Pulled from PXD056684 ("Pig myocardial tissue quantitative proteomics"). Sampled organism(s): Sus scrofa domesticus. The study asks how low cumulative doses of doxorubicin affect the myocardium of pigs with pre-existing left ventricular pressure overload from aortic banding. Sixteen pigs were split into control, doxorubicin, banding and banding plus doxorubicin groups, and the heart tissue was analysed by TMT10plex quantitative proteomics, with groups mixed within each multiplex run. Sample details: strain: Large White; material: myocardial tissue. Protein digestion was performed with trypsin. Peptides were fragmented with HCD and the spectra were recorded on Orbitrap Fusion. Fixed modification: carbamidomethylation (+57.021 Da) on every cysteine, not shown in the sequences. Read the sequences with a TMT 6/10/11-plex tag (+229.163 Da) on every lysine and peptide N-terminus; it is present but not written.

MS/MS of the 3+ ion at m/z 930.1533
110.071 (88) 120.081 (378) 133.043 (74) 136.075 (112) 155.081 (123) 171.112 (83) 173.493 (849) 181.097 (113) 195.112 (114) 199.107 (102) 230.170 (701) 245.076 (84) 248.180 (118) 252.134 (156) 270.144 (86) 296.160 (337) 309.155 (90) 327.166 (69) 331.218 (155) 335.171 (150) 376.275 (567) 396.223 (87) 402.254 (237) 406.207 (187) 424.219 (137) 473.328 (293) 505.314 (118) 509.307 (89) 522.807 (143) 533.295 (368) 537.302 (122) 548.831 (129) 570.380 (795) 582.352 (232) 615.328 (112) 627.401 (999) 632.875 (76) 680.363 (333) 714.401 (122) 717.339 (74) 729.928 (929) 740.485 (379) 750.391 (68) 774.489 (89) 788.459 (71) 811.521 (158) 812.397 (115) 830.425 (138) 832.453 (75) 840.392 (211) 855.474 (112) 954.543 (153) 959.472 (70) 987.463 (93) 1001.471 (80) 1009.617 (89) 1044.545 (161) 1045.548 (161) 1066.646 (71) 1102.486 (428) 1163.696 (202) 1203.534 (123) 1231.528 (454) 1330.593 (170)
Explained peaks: 120.081: imm(F), 133.043: imm(C(cam)), 155.081: PG internal, 171.112: LG internal, 181.097: PT-H2O internal, 195.112: PP internal, 199.107: PT internal, 230.170: intact tag, 245.076: DE internal, 252.134: PGP internal, 270.144: PTA internal, 296.160: PPT internal, 327.166: GPTA internal, 331.218: b1, 376.275: y1, 402.254: b2, 424.219: PGPTA internal, 473.328: y2, 505.314: y8^2+, 533.295: b3, 537.302: PGPTAL internal, 570.380: y3, 582.352: y10^2+, 627.401: y4, 632.875: y11^2+, 680.363: b4, 729.928: y13^2+, 740.485: y5, 811.521: y6, 812.397: a5, 840.392: b5, 959.472: a6, 987.463: b6, 1009.617: y8, 1066.646: y9, 1102.486: b7, 1163.696: y10, 1203.534: a8, 1231.528: b8, 1330.593: b9
Best hit: TAMFCFDEVPPTPGPTALGPPK, 99%
Mods: only the fixed ones; Calculated monoisotopic mass: 2787.4381 Da; Precursor error: -0.0 ppm; Backbone bonds with an ion: 19 of 21; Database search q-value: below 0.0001; Precursor neutral mass: 2787.438 Da; Order not fixed by the main ion series: P15-T16